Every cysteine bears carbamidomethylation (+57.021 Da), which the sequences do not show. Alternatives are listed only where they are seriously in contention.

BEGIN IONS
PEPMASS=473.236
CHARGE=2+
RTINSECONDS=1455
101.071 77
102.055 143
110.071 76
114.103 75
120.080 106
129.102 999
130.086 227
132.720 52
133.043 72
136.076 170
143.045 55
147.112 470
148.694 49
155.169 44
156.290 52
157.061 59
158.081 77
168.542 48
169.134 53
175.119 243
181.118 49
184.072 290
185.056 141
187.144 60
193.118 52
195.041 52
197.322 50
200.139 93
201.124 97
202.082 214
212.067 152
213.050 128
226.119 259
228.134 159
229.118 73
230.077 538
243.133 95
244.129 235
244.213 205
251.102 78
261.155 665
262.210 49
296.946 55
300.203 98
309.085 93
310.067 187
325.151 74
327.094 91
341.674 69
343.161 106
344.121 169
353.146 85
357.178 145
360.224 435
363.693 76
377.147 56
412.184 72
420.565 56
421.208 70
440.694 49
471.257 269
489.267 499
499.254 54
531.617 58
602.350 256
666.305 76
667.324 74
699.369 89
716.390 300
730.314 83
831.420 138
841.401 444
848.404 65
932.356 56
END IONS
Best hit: NDNIEVNK, 99%
Mods: none
Chemical formula: C38H64N12O16
Monoisotopic mass: 944.4563 Da
Bond coverage: 7 of 7
From protein: Cleavage and polyadenylation specificity factor subunit, putative (EHI_106110, C4M386)
Protein positions: 488-495
Protein's organism: Entamoeba histolytica
Observed mass: 944.457 Da
Residues whose order the peaks leave open: none
Peak annotations:
- 102.055: imm(E)
- 129.102: y1-H2O
- 130.086: y1-NH3
- 147.112: y1
- 200.139: internal NI-CO
- 201.124: internal EV-CO
- 202.082: a2
- 212.067: b2-H2O
- 213.050: b2-NH3
- 228.134: internal NI
- 229.118: internal EV
- 230.077: b2
- 243.133: internal IE
- 244.129: y2-NH3
- 261.155: y2
- 327.094: b3-NH3
- 343.161: internal DNI
- 344.121: b3
- 357.178: internal NIE
- 360.224: y3
- 471.257: y4-H2O
- 489.267: y4
- 602.350: y5
- 699.369: y6-NH3
- 716.390: y6
- 831.420: y7

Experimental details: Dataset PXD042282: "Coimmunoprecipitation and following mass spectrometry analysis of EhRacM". Organism(s): Entamoeba histolytica HM-1:IMSS. Experimental condition: strain: HM-1:IMSS; material: trophozoites; genotype: HA-EhRacM overexpression; treatment: DSP crosslinking; medium: BIS medium; extract: anti-HA co-immunoprecipitation eluate. Protease: trypsin. Recorded on Orbitrap Fusion Lumos.